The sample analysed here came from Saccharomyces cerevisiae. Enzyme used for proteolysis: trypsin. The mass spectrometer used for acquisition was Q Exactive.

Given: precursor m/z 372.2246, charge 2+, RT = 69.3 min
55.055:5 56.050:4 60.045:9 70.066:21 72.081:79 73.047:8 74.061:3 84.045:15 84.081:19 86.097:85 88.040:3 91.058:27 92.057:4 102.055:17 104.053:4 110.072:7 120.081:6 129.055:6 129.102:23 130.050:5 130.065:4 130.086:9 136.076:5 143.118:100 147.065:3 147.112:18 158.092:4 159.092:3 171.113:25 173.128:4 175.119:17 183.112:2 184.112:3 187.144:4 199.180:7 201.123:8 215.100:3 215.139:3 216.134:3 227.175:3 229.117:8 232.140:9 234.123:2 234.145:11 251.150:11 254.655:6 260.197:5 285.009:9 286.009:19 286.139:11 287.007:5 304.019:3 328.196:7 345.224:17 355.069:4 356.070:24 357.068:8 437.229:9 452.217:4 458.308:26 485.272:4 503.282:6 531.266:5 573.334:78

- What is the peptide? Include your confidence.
  AVDILGR
Match confidence: very strong, 98%

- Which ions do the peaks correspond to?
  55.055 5 ?
56.050 4 ?
60.045 9 ?
70.066 21 ?
72.081 79 imm. V
73.047 8 ?
74.061 3 ?
84.045 15 ?
84.081 19 ?
86.097 85 imm. L/I
88.040 3 imm. D
91.058 27 ?
92.057 4 ?
102.055 17 ?
104.053 4 ?
110.072 7 ?
120.081 6 ?
129.055 6 ?
129.102 23 ?
130.050 5 ?
130.065 4 ?
130.086 9 ?
136.076 5 ?
143.118 100 a2
147.065 3 ?
147.112 18 ?
158.092 4 y1-NH3
159.092 3 ?
171.113 25 b2
173.128 4 ?
175.119 17 y1
183.112 2 ?
184.112 3 ?
187.144 4 ?
199.180 7 int(IL-CO)
201.123 8 int(DI-CO)
215.100 3 int(VD)
215.139 3 ?
216.134 3 ?
227.175 3 int(IL)
229.117 8 int(DI)
232.140 9 y2
234.123 2 ?
234.145 11 ?
251.150 11 ?
254.655 6 ?
260.197 5 ?
285.009 9 ?
286.009 19 ?
286.139 11 b3
287.007 5 ?
304.019 3 ?
328.196 7 y3-NH3
345.224 17 y3
355.069 4 ?
356.070 24 ?
357.068 8 ?
437.229 9 ?
452.217 4 ?
458.308 26 y4
485.272 4 ?
503.282 6 ?
531.266 5 ?
573.334 78 y5

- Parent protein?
  E4 ubiquitin-protein ligase UFD2 (UFD2, P54860), residues 838 to 844.

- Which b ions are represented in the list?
  b2 and b3.